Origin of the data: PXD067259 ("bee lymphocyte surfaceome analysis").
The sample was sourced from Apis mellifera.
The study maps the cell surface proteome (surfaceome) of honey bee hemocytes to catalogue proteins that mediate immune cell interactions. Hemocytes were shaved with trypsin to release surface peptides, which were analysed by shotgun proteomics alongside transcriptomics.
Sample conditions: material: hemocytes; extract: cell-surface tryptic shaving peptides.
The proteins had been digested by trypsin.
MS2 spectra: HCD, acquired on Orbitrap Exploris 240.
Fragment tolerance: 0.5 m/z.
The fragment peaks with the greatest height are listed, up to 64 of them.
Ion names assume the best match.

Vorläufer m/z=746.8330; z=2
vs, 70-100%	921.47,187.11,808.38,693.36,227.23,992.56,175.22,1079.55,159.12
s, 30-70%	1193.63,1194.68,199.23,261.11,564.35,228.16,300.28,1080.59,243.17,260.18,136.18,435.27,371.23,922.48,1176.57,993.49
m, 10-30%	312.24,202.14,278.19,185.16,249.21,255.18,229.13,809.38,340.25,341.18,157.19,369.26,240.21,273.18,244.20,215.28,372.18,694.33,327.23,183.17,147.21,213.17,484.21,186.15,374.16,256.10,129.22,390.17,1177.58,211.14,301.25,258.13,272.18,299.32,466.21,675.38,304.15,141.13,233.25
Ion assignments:
ion	m/z
y1-H2O	157.19
a2	159.12
y1	175.22
b2	187.11
a3	272.18
b3	300.28
y2	304.15
y3	435.27
b5-NH3	484.21
y4	564.35
y5-H2O	675.38
y5	693.36
y5 iso1	694.33
y6	808.38
y6 iso1	809.38
y7	921.47
y7 iso1	922.48
y8	992.56
y8 iso1	993.49
y9	1079.55
y9 iso1	1080.59
y10	1193.63
y10 iso1	1194.68
Proposed sequence: DALNSALDEEMER
P(correct): 99%
Not ruled out: -
Molecular formula: C59H97N17O26S; Intensity explained: 52%; Cleavages seen: 11 of 12; Neutral mass: 1491.651 Da; Order not shown by the fragments: D1-A2